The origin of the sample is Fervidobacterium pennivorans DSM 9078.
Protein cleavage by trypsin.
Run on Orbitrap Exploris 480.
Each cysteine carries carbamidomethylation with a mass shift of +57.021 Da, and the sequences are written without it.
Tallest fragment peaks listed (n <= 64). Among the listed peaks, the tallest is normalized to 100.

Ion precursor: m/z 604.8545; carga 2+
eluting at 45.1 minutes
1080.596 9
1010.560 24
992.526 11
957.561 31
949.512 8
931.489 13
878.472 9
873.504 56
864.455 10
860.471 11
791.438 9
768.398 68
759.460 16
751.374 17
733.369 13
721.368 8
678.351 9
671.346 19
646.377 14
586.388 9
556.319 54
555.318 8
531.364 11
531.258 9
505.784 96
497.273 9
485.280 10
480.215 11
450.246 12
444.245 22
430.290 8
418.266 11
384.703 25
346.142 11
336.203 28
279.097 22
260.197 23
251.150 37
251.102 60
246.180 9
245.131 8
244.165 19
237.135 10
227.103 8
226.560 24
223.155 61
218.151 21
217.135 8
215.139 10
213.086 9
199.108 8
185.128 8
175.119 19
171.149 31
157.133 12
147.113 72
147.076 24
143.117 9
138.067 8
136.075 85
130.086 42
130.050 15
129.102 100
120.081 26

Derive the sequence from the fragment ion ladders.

The precursor, m/z 604.8545 with charge state 2+, has neutral mass 1207.694 Da.

y series (read from the C-terminus; start 19.018, water plus a proton):
y1 147.113: +128.095 = K
y2 260.197: +113.084 = L/I
y4 418.266: +158.069 = a gap (could be A + S, or G + T, in either order)
y6 646.377: +228.111 = a gap (could be D + L/I, or E + V, or M + P, in either order)
y7 759.460: +113.083 = L/I
y8 873.504: +114.044 = N
y9 1010.560: +137.056 = H
The last y ion falls 198.14 short of MH+, which corresponds to possibly V + V

We read the b series from the N-terminus, starting from a proton (1.007):
b ion 336.203: +335.196 = a gap, left open
b ion 450.246: +114.043 = N
b ion 678.351: +228.105 = a gap (could be D + L/I, or E + V, or M + P, or N + N, in either order)
b ion 791.438: +113.087 = L/I
b ion 878.472: +87.034 = S
b ion 949.512: +71.040 = A
(MH+ - H2O) less the final b ion: 241.18 = a gap (could be K + L/I, in either order)

b 678.351 plus y 646.377 differs from the neutral mass plus two protons by 115.02 = D

Reading, N- to C-terminus: <198.14>HNLDLSALK (unresolved stretches are given as masses). L is written for L/I.

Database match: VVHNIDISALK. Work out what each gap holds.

VV accounts for the 198.14 gap (calc. 198.137).
Total: 1207.692 Da calculated, 1207.694 Da from the precursor.

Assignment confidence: 99%
Fragment annotation: y1-H2O at 129.102, y1-NH3 at 130.086, y1 at 147.113, a2 at 171.149, y2 at 260.197, b3 at 336.203, y4 at 418.266, b4 at 450.246, y9-NH3 2+ at 497.273, y9 2+ at 505.784, y10 2+ at 555.318, y6 at 646.377, b6 at 678.351, y7 at 759.460, b7 at 791.438, y8 at 873.504, b8 at 878.472, b9 at 949.512, y9 at 1010.560